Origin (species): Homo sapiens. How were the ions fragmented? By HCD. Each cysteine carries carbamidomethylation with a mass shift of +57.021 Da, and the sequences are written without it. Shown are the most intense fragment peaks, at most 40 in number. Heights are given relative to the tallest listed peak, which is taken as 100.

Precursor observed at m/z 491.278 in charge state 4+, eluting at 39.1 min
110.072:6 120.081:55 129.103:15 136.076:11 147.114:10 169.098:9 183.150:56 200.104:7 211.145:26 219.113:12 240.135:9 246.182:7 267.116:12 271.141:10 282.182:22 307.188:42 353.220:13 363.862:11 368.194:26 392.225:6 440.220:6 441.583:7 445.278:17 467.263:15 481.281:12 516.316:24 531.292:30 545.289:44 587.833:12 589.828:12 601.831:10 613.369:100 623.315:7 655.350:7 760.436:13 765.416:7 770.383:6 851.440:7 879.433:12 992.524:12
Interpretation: PIAAQVDKEHLFPAAQVK
Confidence: 99%
Intensity explained: 77%
Protein match: Short-chain specific acyl-CoA dehydrogenase, mitochondrial (ACADS, P16219)
Position in protein: 55-72
Measured neutral mass: 1961.083 Da
Marked peaks:
imm H	110.072
imm F	120.081
y1-H2O	129.103
y1	147.114
PA internal	169.098
a2	183.150
AQ internal	200.104
b2	211.145
PAA internal	240.135
y2	246.182
AAQ internal	271.141
b3	282.182
y6++	307.188
b4	353.220
b10+++	363.862
PAAQ internal	368.194
y4	445.278
PAAQV internal	467.263
b5	481.281
y5	516.316
b10++	545.289
b11++	601.831
y6	613.369
y7	760.436